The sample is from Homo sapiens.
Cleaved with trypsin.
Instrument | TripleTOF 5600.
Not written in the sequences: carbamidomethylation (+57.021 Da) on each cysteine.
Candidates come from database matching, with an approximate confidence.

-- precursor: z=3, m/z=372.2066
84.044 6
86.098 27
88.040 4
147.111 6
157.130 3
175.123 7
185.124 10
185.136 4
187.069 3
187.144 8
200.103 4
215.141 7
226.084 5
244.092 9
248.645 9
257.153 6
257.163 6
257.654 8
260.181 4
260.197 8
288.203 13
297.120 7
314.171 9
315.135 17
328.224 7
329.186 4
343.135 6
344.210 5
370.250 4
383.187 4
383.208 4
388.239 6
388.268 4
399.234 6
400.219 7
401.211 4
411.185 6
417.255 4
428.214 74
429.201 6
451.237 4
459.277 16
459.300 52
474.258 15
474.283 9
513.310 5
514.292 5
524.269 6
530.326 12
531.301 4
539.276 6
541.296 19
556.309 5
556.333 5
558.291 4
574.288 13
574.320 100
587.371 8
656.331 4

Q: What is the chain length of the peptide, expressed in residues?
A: Length: 10 residues.

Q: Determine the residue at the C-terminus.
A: Lysine (K)

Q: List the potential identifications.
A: LAENIDAQLK
Conf.: fairly confident

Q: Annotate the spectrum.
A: y1 +K 147.111; y2 +L 260.197; y4 +AQ 459.300; y5 +D 574.320; y6^2 +I 344.210; b3 +LAE 314.171; b4 +N 428.214; b5 +I 541.296; b6 +D 656.331; y5-H2O 556.309; b4-NH3 411.185; b5-NH3 524.269; a4 400.219; AQ internal 200.103; EN-H2O internal 226.084; EN internal 244.092; imm E-H2O 84.044; imm L/I 86.098; imm D 88.040

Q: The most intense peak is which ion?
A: m/z 574.320 is assigned as y5, that is, the last 5 residues (DAQLK), charge 1+.

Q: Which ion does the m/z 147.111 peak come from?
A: That's y1 at m/z 147.111, in other words the last residue (K), charge 1+.